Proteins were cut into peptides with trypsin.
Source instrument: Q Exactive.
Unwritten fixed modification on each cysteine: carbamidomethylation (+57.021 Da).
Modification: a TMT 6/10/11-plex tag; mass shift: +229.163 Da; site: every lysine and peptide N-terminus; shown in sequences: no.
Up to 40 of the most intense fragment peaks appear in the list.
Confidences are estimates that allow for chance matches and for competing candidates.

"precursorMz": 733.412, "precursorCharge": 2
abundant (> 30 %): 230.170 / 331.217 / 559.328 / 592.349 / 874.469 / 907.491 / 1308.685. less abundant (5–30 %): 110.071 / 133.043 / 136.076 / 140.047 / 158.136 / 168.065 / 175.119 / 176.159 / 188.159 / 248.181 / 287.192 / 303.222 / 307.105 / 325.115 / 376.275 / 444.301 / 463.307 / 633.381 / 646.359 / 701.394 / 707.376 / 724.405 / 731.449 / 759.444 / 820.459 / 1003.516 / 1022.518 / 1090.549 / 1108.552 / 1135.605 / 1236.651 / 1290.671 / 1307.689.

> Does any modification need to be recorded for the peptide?
No modifications to list.

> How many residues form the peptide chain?
It contains 9 residues.

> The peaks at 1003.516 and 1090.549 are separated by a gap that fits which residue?
Delta = 87.033; match: serine (S) (residue mass 87.032).

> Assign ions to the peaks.
376.275 [y1] | 463.307 [y2] | 592.349 [y3] | 707.376 [y4] | 820.459 [y5] | 907.491 [y6] | 1022.518 [y7] | 1135.605 [y8] | 331.217 [b1] | 444.301 [b2] | 559.328 [b3] | 646.359 [b4] | 759.444 [b5] | 874.469 [b6] | 1003.516 [b7] | 1090.549 [b8] | 303.222 [a1] | 731.449 [a5] | 724.405 [parent-H2O++] | 230.170 [cleaved tag]

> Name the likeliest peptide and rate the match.
1) TIDSIDESK (99%)

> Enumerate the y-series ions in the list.
y1, y2, y3, y4, y5, y6, y7 and y8.

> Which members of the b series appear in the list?
b1, b2, b3, b4, b5, b6, b7 and b8.

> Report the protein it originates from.
C-factor (NEMVEDRAFT_v1g158927, A7RI22), residues 229 to 237.